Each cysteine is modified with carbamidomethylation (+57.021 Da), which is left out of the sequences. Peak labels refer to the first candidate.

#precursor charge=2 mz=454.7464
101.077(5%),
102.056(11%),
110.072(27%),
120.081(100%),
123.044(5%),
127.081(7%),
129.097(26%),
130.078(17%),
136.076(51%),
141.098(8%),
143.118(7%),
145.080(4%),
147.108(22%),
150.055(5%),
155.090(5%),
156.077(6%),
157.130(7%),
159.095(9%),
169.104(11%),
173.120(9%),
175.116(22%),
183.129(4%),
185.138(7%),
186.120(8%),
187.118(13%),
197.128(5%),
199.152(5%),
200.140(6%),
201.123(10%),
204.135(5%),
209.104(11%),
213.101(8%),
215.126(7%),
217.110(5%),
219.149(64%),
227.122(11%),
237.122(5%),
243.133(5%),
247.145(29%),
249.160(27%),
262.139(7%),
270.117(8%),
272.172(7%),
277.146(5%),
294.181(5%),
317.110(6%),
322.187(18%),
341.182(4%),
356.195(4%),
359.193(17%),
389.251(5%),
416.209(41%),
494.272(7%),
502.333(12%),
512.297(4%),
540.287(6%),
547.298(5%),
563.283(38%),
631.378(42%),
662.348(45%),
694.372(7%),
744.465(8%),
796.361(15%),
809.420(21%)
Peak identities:
imm. F	120.081
a(2)	219.149
b(2)	247.145
y(2)	262.139
y(3)-H2O	341.182
y(3)	359.193
y(4)	416.209
y(5)	563.283
y(6)	662.348
y(7)	809.420
Rank 1: VFVFGPDK 99%
Modified residues: none; Theoretical neutral mass: 907.4804 Da; Precursor error: -2.3 ppm; Matched intensity: 39%; Cleavages seen: 6 of 7; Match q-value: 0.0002; Source protein: Peroxiredoxin-6 (PRDX6, P30041); Location: 134-141; Neutral mass: 907.478 Da; Cleavage: one end was not made by the enzyme; Residues whose order the peaks leave open: D7-K8

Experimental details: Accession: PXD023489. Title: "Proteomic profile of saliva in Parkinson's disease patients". Origin (species): Homo sapiens. Sample details: material: saliva. Cleavage enzyme: trypsin. These spectra were measured on Q Exactive.